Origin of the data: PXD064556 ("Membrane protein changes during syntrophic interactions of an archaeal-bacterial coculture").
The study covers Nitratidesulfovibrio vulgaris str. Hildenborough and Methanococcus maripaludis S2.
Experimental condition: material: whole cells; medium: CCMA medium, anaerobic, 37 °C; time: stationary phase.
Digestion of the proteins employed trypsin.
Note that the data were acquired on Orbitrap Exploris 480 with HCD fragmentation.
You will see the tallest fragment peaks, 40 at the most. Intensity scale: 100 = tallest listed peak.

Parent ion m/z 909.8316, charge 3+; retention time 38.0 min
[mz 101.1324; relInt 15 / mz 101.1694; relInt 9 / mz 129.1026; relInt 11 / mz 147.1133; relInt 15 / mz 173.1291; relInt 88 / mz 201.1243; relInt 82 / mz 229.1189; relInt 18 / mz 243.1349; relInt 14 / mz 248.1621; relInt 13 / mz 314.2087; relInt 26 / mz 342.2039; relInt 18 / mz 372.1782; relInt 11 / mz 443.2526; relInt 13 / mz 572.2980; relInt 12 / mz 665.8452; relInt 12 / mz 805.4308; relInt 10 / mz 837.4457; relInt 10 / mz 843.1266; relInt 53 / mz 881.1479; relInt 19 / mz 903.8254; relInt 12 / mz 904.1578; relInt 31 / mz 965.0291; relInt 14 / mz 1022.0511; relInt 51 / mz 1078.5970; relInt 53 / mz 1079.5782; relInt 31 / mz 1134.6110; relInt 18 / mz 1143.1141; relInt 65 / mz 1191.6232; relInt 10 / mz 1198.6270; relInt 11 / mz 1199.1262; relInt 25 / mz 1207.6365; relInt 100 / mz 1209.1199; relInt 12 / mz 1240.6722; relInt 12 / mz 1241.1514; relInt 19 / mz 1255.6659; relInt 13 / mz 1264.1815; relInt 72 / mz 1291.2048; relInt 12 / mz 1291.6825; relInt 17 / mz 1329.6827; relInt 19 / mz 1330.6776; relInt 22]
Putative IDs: {"SLLEELNLEELRVQLREESQATK": "90%"}
Modified residues: none; Chemical formula: C116H199N33O42; Calculated mass: 2726.4450 Da; Matched intensity: 77%; Bonds covered: 8 of 22; Protein: DNA-directed RNA polymerase subunit beta' (rpoC, Q727C6); Position in protein: 193-215; Measured neutral mass: 2726.473 Da
Assigned peaks:
  147.1133 y1+
  248.1621 y2+
  965.0291 y16++
  1022.0511 y17++
  1078.5970 y18++
  1143.1141 y19++
  1207.6365 y20++
  805.4308 y20+++
  1264.1815 y21++
  843.1266 y21+++
  201.1243 b2+
  314.2087 b3+
  443.2526 b4+
  572.2980 b5+
  1240.6722 b21++
  129.1026 y1-H2O+
  1134.6110 y19-NH3++
  1198.6270 y20-H2O++
  1199.1262 y20-NH3++
  1255.6659 y21-NH3++
  173.1291 a2+
  903.8254 prec-H2O+++
  904.1578 prec-NH3+++
  243.1349 internal LE
  372.1782 internal LEE